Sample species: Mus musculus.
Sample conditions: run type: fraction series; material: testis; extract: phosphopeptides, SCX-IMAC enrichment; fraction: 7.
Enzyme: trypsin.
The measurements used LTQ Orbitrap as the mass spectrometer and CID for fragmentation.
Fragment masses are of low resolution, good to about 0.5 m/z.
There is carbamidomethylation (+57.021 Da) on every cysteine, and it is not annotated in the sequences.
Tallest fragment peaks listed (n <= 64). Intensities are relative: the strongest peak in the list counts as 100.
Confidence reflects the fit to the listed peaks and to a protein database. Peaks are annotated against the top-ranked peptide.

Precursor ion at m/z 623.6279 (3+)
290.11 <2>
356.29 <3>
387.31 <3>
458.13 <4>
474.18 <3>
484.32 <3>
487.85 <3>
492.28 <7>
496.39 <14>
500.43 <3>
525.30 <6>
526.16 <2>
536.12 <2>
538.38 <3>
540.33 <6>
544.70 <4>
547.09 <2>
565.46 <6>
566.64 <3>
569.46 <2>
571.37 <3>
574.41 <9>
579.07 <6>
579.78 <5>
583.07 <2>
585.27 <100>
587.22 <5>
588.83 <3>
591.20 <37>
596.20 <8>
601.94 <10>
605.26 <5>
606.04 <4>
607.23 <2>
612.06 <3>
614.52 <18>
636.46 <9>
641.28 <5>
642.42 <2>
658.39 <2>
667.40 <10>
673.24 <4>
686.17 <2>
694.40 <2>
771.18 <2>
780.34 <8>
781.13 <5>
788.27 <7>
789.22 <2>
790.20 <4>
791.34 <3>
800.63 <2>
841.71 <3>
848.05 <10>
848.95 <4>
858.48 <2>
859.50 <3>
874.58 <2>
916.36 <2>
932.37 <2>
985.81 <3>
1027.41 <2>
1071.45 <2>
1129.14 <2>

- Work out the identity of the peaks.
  {"y4+": 500.43, "y5+ +S[Phospho]": 667.40, "y8++ +PLN": 496.39, "y9++ +S[Phospho]": 579.78, "b5+": 525.30, "b11++": 601.94, "y10-H3PO4++": 574.41, "y10-H2O++": 614.52, "b7-NH3+": 694.40, "b8-H3PO4+": 780.34, "b12-H3PO4++": 636.46, "b15++ or y15-H2O++": 848.05, "precursor-H3PO4+++": 591.20, "b5+ iso1": 526.16}

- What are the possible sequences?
  #1 RIPSAVSS[Phospho]PLNS[Phospho]PLDR 95%

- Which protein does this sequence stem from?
  Nuclear pore complex protein Nup153 (Nup153, E9Q3G8), residues 328 to 343.

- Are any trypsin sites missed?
  Total missed: 1 (after R1).

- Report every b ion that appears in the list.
  b5 and b11.